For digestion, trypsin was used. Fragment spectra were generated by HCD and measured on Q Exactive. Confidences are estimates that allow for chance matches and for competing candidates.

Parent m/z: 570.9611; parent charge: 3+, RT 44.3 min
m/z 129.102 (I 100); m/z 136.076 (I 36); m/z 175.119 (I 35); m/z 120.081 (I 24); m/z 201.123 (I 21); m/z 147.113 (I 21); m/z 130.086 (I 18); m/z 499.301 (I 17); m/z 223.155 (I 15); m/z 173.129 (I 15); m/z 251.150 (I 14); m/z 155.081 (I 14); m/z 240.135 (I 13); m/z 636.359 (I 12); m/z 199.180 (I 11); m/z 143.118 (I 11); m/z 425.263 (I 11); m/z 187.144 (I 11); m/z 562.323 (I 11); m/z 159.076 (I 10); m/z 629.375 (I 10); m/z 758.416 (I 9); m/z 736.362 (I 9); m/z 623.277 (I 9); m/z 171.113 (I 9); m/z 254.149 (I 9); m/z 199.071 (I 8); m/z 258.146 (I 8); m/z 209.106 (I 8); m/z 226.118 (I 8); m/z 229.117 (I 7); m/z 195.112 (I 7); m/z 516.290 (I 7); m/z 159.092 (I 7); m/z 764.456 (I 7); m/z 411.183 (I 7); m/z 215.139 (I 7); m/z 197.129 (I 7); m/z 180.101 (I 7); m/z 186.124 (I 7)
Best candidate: DDIAHIANGELHIHR - 60%; alternatively RNHSQESLELNVQR as its M+1 isotope - 20%
What each peak is, assuming the first:
mz,ion
175.119,y1
425.263,y3
562.323,y4
736.362,b7